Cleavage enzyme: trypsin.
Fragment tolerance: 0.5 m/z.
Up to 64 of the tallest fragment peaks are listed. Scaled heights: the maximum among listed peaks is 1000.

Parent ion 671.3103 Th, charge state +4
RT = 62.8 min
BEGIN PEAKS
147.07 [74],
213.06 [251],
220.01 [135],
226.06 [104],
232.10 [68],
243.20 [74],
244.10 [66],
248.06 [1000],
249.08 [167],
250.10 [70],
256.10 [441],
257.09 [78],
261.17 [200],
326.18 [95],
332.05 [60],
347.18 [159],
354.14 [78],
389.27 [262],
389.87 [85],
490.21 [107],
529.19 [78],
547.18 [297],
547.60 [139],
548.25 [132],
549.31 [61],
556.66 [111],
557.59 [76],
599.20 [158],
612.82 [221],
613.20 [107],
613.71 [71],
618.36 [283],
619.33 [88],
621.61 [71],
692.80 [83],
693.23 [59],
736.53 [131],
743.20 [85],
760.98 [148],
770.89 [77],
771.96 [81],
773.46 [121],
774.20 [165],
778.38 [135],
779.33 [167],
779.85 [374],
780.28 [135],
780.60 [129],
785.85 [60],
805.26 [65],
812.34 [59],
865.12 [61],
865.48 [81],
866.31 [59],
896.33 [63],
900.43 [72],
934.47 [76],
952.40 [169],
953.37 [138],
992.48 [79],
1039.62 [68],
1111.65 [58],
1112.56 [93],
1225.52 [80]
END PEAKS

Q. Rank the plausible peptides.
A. SC(cam)VPGAQKDRFPNLC(cam)SSC(cam)AGTGANK - firm

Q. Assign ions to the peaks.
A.
| m/z | ion |
|---|---|
| 248.06 | b2+ |
| 779.85 | y22+++ |
| 547.18 | y6+ |
| 618.36 | y7+ |
| 389.27 | y4+ |
| 261.17 | y2+ |
| 952.40 | y10+ |
| 347.18 | b3+ |
| 778.38 | y8+ |
| 220.01 | a2+ |
| 556.66 | y11++ |
| 490.21 | y5+ |
| 1112.56 | y11+ |
| 619.33 | y7+ isotope |
| 389.87 | y8++ |
| 865.48 | y9+ |
| 1225.52 | y12+ |
| 934.47 | y10-H2O+ |
| 243.20 | y2-H2O+ |
| 147.07 | y1+ |
| 900.43 | b16-H2O++ |
| 785.85 | b14++ |

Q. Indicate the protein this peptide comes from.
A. Lactotransferrin (Ltf, P08071), residues 174 to 198.

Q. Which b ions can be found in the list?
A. b2, b3 and b14.

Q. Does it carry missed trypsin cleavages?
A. 2, on the C-terminal side of K8 and R10.

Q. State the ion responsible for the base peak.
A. The peak at m/z 248.06 comes from b2+, that is, the first 2 residues (SC), charge 1+.